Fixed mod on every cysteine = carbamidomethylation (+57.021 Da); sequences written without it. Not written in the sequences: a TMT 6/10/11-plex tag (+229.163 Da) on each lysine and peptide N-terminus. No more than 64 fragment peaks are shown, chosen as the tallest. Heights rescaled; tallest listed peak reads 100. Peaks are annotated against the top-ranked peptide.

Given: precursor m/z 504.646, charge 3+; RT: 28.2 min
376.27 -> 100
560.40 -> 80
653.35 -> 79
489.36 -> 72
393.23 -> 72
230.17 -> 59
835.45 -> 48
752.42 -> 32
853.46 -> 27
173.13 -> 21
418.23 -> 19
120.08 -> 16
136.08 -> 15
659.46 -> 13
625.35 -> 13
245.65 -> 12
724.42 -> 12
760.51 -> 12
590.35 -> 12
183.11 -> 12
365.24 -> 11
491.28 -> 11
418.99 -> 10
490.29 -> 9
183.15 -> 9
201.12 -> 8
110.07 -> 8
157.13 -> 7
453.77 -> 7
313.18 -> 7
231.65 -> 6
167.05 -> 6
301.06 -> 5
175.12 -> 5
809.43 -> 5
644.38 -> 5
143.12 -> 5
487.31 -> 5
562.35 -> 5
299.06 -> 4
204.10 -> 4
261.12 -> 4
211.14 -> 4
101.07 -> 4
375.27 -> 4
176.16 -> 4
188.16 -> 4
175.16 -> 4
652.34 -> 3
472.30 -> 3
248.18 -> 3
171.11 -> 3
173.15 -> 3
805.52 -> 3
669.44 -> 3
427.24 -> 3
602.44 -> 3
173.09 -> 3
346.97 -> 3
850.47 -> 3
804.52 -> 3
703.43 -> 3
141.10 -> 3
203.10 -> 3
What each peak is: 376.27 y1; 489.36 y2; 560.40 y3; 659.46 y4; 760.51 y5; 393.23 b1; 490.29 b2; 653.35 b3; 752.42 b4; 853.46 b5; 835.45 b5-H2O; 365.24 a1; 625.35 a3; 724.42 a4; 143.12 int VA-CO; 171.11 int VA; 173.13 int VT-CO; 183.11 int VT-H2O; 201.12 int VT; 261.12 int PY; 136.08 imm. Y; 230.17 cleaved tag
Likeliest peptide: YPYVTVALK (high)
PTMs: only the fixed ones; Monoisotopic mass: 1510.9165 Da; Explained intensity: 75%; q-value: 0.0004; Protein: COMM domain-containing protein 6 (COMMD6, A0A8V0X6G5); Species: Gallus gallus; Neutral mass: 1510.916 Da; Stretches of unproven order: none

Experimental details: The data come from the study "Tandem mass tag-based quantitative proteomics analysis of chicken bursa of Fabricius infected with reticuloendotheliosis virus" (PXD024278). The sample originates from Gallus gallus. Conditions of this sample: strain: specific-pathogen-free chicken; material: bursa of Fabricius; fraction: 5. Digestion was done with trypsin. Fragmentation was carried out by HCD, with Q Exactive Plus as the instrument.